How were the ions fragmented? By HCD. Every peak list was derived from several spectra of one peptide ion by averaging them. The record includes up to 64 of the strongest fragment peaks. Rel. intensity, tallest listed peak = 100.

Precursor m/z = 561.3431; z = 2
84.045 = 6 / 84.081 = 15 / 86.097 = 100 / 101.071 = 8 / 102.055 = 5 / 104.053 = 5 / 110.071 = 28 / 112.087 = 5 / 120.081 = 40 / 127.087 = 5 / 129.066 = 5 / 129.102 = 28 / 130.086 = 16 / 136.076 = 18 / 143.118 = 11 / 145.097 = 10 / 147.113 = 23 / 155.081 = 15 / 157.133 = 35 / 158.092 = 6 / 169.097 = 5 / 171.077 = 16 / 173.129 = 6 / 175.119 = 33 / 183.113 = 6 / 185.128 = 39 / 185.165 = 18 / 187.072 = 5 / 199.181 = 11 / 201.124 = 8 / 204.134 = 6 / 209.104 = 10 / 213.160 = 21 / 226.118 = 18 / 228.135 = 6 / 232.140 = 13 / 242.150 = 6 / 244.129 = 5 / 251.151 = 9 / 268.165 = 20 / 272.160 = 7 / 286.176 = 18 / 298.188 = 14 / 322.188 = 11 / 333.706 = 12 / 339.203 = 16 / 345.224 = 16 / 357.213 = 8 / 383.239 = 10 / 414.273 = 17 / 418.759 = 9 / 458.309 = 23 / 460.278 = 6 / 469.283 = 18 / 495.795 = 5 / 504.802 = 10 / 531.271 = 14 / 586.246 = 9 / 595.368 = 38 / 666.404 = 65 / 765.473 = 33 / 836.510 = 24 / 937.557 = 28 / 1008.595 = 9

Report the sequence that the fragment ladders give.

The precursor ion (m/z 561.3431, charge 2+) has a neutral mass of 1120.672 Da.

From the C-terminus, the y series, with water plus one proton (19.018) as its origin:
y1 175.119: +156.101 = R
y2 232.140: +57.021 = G
y3 345.224: +113.084 = L/I
y4 458.309: +113.085 = L/I
y5 595.368: +137.059 = H
y6 666.404: +71.036 = A
y7 765.473: +99.069 = V
y8 836.510: +71.037 = A
y9 937.557: +101.047 = T
y10 1008.595: +71.038 = A
What remains between the final y ion and the whole peptide (MH+)? 113.08 = L/I

b series, N-terminal residue first, counted from a proton (1.007):
b2 185.128: +184.121 = a mass that would fit A + L/I
b3 286.176: +101.048 = T
b4 357.213: +71.037 = A

Sequence matched: LATAVAHLIGR (theoretical mass 1120.672 Da). The mass differences alone cannot distinguish L from I.

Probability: 99%
Peak assignments: 86.097: immonium L/I; 110.071: immonium H; 112.087: immonium R-NH3; 157.133: a2+; 158.092: y1-NH3+; 175.119: y1+; 185.128: b2+; 209.104: internal AH; 226.118: internal ATA-H2O; 232.140: y2+; 242.150: internal AVA; 244.129: internal ATA; 251.151: internal HL; 268.165: b3-H2O+; 272.160: internal TAV; 286.176: b3+; 298.188: y5++; 322.188: internal AHL; 333.706: y6++; 339.203: b4-H2O+; 345.224: y3+; 357.213: b4+; 383.239: y7++; 418.759: y8++; 458.309: y4+; 460.278: y9-H2O++; 469.283: y9++; 495.795: y10-H2O++; 504.802: y10++; 595.368: y5+; 666.404: y6+; 765.473: y7+; 836.510: y8+; 937.557: y9+; 1008.595: y10+